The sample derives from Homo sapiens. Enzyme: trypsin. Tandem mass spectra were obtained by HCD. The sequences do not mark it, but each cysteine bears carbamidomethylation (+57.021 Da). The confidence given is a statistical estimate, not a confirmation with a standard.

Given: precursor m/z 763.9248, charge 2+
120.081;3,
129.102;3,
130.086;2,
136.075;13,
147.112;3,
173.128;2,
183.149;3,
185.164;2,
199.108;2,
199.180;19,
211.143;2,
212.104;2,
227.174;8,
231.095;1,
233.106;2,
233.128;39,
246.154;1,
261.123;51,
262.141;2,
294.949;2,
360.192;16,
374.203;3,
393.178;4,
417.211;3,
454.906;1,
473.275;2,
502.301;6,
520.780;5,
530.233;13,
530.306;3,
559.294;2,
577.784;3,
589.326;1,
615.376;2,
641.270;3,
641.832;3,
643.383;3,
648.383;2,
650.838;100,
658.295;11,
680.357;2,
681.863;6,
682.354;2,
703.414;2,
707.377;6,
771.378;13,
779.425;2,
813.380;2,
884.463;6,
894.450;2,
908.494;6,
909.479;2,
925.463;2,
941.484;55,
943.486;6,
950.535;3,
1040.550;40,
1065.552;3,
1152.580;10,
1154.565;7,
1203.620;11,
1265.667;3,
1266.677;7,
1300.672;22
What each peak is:
m/z 147.11: y1 +K
m/z 262.14: y2 +D
m/z 393.18: y3 +M
m/z 530.23: y4 +H
m/z 658.30: y5 +Q
m/z 771.38: y6 +L
m/z 884.46: y7 +L
m/z 941.48: y8 +G
m/z 1040.55: y9 +V
m/z 520.78: y9²⁺
m/z 1203.62: y10 +Y
m/z 1300.67: y11 +P
m/z 650.84: y11²⁺
m/z 707.38: y12²⁺ +L
m/z 227.17: b2 +LL
m/z 643.38: b6
m/z 129.10: y1-H2O
m/z 130.09: y1-NH3
m/z 641.27: y5-NH3
m/z 641.83: y11-H2O²⁺
m/z 681.86: b12-H2O²⁺
m/z 682.35: b12-NH3²⁺
m/z 199.18: a2
m/z 183.15: LP-CO internal
m/z 211.14: LP internal
m/z 360.19: PYV internal
m/z 417.21: PYVG internal
m/z 473.28: LPYV internal
m/z 136.08: Y immonium
Proposed sequence: LLPYVGLLQHMDK [near certain, 99%]
Chemical formula: C71H115N17O18S; Precursor mass error: +1.6 ppm; Share of listed intensity explained: 67%; Protein: SLIT and NTRK-like protein 5 (SLITRK5, O94991); Order taken from the database: none
Probably mixed in: YPLSDFTLLTEAR/2 at m/z 763.40, with y2 246.15, b2 261.12, y5 589.33, y9 1065.55, y10 1152.58, y11 1265.67